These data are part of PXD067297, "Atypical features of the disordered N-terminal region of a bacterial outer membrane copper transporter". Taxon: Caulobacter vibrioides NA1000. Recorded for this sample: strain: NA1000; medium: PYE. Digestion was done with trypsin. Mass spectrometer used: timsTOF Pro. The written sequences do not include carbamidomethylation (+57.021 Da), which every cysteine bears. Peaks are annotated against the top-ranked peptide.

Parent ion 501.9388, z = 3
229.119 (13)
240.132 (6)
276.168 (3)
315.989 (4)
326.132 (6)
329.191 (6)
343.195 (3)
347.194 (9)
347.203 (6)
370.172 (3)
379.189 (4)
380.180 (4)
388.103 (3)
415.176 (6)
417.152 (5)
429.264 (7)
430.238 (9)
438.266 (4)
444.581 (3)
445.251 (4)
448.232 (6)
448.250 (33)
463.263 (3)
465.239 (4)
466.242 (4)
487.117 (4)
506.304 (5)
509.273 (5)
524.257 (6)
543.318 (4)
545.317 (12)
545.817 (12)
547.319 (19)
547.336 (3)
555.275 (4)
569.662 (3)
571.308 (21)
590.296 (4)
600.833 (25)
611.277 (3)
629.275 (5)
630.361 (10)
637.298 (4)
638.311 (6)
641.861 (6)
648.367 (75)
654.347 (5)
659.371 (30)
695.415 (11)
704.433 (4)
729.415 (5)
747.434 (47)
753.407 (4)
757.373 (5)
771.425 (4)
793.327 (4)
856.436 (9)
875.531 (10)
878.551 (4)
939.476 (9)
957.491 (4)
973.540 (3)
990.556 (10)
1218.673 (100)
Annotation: y2 +TR at 276.168, y3 +A at 347.203, y4 +T at 448.250, y5 +V at 547.319, y6 +T at 648.367, y7 +V at 747.434, y8 +K at 875.531, y8^2 at 438.266, y9 +D at 990.556, y10^2 +V at 545.317, y11 +E at 1218.673, y12^2 +V at 659.371, b4 at 415.176, b6 +VD at 629.275, b7 +K at 757.373, b7^2 at 379.189, b8 +V at 856.436, b9 +T at 957.491, y3-18 at 329.191, y4-18 at 430.238, y6-18 at 630.361, y7-18 at 729.415, y8-18^2 at 429.264, y9-17 at 973.540, y11-18^2 at 600.833, b9-18 at 939.476, int. VE at 229.119, int. VDK at 343.195, y10^2+i at 545.817
What it could be: {"DAVEVDKVTVTATR": "confident, 99%"}
Precursor mass error: +0.4 ppm
Matched intensity: 73%
Backbone bonds with an ion: 11 of 13
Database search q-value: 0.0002
From protein: TonB-dependent outer membrane channel HutA (hutA, A0A0H3CA06)
Taxon: Caulobacter vibrioides
Cleavage: one end was not made by the enzyme
Residues the ladder does not order: D1-A2, T13-R14